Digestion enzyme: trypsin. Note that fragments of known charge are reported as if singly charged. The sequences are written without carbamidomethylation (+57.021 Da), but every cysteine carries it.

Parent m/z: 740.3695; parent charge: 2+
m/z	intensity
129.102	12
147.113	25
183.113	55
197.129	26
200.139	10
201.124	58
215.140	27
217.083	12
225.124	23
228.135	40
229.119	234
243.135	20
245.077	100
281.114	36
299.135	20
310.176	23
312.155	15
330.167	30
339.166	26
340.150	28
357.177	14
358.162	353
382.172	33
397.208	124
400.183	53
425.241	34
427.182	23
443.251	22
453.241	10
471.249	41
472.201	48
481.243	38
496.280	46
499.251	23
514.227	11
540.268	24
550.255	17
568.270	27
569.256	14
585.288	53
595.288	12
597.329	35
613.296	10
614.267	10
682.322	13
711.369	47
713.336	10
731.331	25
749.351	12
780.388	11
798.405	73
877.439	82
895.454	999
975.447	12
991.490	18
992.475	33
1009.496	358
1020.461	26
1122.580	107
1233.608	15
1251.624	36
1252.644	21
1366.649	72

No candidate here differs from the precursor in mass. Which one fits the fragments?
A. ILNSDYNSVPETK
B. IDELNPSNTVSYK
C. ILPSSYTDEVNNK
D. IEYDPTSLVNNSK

The peptide is IDELNPSNTVSYK (B).

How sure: 99%
Fragment annotation: {"y8": 895.454, "y9": 1009.496, "b3": 358.162, "b2": 229.119, "y3": 397.208, "y10": 1122.580, "DE internal": 245.077, "y8-H2O": 877.439, "y7": 798.405, "y12": 1366.649, "a2": 201.124, "b5": 585.288, "PSNT internal": 400.183, "y6": 711.369, "y4": 496.280, "b4": 471.249, "LN internal": 228.135, "y11": 1251.624, "y5": 597.329, "y9-NH3": 992.475, "a3": 330.167, "b3-H2O": 340.150, "EL-CO internal": 215.140, "ELN-H2O internal": 339.166, "y1": 147.113, "EL-H2O internal": 225.124, "y2": 310.176, "PSNTV internal": 499.251, "a4": 443.251, "NPS internal": 299.135, "EL internal": 243.135, "y9-H2O": 991.490, "y11-H2O": 1233.608, "ELN internal": 357.177, "y1-H2O": 129.102, "DE-CO internal": 217.083, "y7-H2O": 780.388, "LN-CO internal": 200.139}